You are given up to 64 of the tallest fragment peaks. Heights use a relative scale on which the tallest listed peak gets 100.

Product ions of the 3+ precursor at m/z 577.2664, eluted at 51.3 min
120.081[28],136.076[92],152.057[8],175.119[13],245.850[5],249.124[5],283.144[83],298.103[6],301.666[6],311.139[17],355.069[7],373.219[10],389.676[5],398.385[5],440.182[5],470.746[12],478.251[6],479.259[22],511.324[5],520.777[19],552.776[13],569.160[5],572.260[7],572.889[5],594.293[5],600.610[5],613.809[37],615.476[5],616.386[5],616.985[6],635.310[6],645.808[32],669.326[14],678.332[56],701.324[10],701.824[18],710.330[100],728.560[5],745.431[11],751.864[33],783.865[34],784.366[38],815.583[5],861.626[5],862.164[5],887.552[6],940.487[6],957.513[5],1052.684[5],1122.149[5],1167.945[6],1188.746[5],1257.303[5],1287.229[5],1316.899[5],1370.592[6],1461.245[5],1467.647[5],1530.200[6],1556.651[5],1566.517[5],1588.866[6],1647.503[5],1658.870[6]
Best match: YFEGEM(ox)PDEATIRR
Confidence: very high
Formula: C74H112N20O26S | Bond coverage: 8 of 13 | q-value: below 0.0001 | Protein: Elongation factor G, chloroplastic (CHLRE_02g076250v5, A0A2K3E076) | Position in protein: 308-321 | Protein's organism: Chlamydomonas reinhardtii
Peak assignments:
120.081 imm(F)
136.076 imm(Y)
175.119 y1
283.144 a2
311.139 b2
373.219 y6^2
440.182 b3
470.746 y8-17^2
479.259 y8^2
520.777 y9-64^2
552.776 y9^2
613.809 y11-64^2
616.386 y5
645.808 y11^2
678.332 y12-64^2
701.324 y12-18^2
710.330 y12^2
745.431 y6
751.864 y13-64^2
783.865 y13^2
784.366 y13^2 isotope
940.487 y8-17
957.513 y8

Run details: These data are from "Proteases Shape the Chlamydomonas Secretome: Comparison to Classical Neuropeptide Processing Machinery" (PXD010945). Organism(s): Chlamydomonas reinhardtii. Conditions of this sample: material: soluble secretome of mating gametes; extract: SDS-PAGE gel slice, tryptic digest. The digesting enzyme was trypsin. Run on Orbitrap Fusion.